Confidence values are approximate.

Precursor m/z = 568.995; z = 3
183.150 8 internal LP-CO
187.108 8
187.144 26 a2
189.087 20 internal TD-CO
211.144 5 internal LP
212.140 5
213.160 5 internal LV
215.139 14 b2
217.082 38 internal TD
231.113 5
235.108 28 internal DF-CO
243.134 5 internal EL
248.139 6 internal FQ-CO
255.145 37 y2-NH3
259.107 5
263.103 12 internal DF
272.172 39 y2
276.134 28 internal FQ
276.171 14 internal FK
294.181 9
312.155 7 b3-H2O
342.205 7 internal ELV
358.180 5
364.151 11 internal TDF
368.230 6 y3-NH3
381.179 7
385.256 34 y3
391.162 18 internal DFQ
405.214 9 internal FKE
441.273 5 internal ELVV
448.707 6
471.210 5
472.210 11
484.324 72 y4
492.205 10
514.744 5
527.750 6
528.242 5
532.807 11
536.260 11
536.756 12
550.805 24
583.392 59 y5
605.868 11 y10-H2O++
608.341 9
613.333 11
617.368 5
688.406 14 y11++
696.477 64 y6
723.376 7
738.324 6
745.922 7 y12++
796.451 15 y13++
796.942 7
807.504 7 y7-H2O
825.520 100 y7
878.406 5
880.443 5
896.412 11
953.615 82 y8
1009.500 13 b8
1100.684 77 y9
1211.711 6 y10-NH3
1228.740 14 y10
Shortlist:
  ITDFQFKELVVLPR, very strong, 99%
Modified residues: none | Calculated mass: 1703.9610 Da | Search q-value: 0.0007 | Species: Homo sapiens | Residues the ladder does not order: P13-R14

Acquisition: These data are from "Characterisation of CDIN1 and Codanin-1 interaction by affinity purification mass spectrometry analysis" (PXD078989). Organism(s): Homo sapiens. The study asks which proteins interact with endogenous CDIN1, a protein mutated in congenital dyserythropoietic anaemia type I, in an erythroid cell line. It also characterises the CDIN1–Codanin-1 complex as an RNA nuclease. Affinity purification mass spectrometry used HUDEP-2 cells with endogenously 3xFLAG-tagged CDIN1, compared against untagged wild-type cells. The sample: strain: HUDEP-2. Enzyme used for proteolysis: trypsin. Mass spectrometer Q Exactive, fragmentation HCD.